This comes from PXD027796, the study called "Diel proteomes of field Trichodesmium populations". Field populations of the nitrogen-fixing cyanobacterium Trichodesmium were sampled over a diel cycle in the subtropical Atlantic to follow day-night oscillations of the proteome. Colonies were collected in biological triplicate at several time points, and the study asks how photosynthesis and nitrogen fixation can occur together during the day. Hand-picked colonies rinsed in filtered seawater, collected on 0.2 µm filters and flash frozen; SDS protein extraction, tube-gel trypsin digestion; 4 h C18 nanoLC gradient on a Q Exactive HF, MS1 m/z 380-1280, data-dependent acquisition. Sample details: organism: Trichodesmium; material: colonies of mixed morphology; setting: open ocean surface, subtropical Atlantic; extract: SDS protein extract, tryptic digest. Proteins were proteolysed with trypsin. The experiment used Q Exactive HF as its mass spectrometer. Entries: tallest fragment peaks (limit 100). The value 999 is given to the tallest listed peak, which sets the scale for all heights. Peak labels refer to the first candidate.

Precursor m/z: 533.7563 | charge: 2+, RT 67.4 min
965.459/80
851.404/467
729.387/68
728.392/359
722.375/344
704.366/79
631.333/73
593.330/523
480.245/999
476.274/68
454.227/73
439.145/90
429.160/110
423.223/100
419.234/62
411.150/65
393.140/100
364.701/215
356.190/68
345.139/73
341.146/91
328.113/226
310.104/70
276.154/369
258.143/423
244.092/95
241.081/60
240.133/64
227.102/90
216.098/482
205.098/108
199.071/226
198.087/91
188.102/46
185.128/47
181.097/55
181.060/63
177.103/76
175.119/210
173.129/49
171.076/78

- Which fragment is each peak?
  y2 at 276.154, y3 at 423.223, y4 at 480.245, y5 at 593.330, y6 at 722.375, y7 at 851.404, y8 at 965.459, b2 at 216.098, b3 at 345.139, y2-H2O at 258.143, y6-H2O at 704.366, b2-H2O at 198.087, b2-NH3 at 199.071, b3-NH3 at 328.113, a2 at 188.102, internal GF-CO at 177.103, internal GF at 205.098, internal NE at 244.092

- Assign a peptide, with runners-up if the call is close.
  TNEEIGFEK (99%)

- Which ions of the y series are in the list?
  y2, y3, y4, y5, y6, y7 and y8.